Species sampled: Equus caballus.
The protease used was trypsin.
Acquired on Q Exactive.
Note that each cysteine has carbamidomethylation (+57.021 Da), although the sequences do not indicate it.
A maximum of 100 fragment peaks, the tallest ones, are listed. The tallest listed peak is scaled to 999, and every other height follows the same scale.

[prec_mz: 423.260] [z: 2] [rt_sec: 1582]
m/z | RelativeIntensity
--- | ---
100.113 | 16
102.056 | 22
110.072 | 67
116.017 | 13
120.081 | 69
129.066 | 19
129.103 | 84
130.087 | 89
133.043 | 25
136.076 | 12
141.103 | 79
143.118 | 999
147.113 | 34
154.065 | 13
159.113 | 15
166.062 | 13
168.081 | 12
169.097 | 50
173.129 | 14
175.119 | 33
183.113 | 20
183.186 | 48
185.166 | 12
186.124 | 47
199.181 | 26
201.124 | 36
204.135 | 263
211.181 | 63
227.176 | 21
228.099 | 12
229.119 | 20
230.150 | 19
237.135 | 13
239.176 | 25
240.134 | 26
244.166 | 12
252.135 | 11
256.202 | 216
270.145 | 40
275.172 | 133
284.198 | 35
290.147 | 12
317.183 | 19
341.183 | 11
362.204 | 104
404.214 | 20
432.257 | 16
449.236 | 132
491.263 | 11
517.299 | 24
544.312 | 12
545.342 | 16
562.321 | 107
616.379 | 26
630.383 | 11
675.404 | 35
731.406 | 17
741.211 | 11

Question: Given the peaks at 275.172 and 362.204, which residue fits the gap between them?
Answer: Delta = 87.032; match: serine (S) (residue mass 87.032).

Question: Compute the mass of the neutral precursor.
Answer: From (m/z − 1.00728) × 2 we get 844.505 Da.

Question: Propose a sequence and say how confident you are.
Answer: LLGISSQK - almost certain

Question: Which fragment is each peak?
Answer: 256.202 a3, 275.172 y2, 449.236 y4, 562.321 y5, 362.204 y3, 130.087 y1-NH3, 129.103 y1-H2O, 284.198 b3, 147.113 y1, 199.181 a2, 227.176 b2, 544.312 y5-H2O

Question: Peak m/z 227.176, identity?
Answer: For m/z 227.176, the assignment is b2: the first 2 residues (LL), charge 1+.

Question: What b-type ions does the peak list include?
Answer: b2 and b3.